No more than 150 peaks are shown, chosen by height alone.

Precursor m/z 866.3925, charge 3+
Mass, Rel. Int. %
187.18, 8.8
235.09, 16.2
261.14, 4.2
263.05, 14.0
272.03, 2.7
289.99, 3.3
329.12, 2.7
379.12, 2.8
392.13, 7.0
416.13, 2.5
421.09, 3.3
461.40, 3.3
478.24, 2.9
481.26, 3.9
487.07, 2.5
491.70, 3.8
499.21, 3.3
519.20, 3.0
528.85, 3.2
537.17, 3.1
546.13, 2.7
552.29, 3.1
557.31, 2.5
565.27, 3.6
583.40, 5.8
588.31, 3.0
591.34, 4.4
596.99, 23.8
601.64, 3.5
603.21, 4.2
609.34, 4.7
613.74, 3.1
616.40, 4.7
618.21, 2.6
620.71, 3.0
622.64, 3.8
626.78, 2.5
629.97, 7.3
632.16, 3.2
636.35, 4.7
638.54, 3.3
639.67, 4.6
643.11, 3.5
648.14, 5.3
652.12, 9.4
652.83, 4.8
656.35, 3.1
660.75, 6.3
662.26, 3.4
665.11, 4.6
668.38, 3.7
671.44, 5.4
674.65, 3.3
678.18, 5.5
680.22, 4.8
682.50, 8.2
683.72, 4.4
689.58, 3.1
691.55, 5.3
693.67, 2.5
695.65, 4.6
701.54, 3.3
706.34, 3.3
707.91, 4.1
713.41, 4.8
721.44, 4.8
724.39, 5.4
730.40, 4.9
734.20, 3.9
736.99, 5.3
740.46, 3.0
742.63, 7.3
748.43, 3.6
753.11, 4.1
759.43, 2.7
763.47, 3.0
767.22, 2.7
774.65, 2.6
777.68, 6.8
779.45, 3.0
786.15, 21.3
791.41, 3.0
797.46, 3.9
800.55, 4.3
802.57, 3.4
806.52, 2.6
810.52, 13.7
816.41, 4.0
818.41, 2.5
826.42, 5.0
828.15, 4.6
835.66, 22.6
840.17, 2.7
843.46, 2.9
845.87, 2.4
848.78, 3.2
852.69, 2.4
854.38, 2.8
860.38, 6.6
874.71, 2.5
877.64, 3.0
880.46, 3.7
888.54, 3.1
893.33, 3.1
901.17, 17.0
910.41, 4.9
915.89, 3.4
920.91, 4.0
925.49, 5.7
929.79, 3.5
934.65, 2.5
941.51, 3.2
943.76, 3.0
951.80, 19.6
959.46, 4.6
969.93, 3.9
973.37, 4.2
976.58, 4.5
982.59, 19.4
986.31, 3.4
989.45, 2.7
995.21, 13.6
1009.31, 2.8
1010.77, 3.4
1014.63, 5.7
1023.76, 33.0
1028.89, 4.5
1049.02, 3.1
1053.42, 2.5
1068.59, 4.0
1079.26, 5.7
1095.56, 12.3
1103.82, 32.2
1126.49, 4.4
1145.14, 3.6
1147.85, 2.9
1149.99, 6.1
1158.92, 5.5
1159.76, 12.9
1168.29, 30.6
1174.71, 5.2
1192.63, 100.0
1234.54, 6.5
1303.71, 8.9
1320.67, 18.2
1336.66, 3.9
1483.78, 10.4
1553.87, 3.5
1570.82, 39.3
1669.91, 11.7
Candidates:
1. MMEC[+57.0215]GSTMVSYQPLGDKVNFFR | very high
Explained intensity: 53%
Bond coverage: 17 of 21
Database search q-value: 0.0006
Protein: Glutamate decarboxylase 2 (GAD2, A0A6J0UD59)
Location: 536-557
Explained peaks:
  235.09 a2
  263.05 b2
  392.13 b3
  583.40 y4
  596.99 y10²⁺
  652.12 y11-H2O²⁺
  678.18 b6-H2O
  682.50 y5
  786.15 y13²⁺
  810.52 y6
  835.66 y14²⁺
  901.17 y15²⁺
  925.49 y7
  951.80 y16²⁺
  982.59 y8
  995.21 y17²⁺
  1023.76 y18²⁺
  1095.56 y9
  1103.82 y19²⁺
  1159.76 y20-NH3²⁺
  1168.29 y20²⁺
  1192.63 y10
  1303.71 y11-NH3
  1320.67 y11
  1483.78 y12
  1570.82 y13
  1669.91 y14

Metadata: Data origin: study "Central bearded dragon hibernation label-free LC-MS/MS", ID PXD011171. The biological material was derived from Pogona vitticeps. The study profiles transcriptome and proteome changes across the hibernation season in a reptile, the central bearded dragon. Brain, heart and skeletal muscle were taken from three male animals per time point; proteomics compared late hibernation with 2 months post-arousal using label-free quantification. Digest: trypsin. Spectra were acquired on Orbitrap Fusion Lumos. The fragment scans are low resolution (about ±0.5 m/z).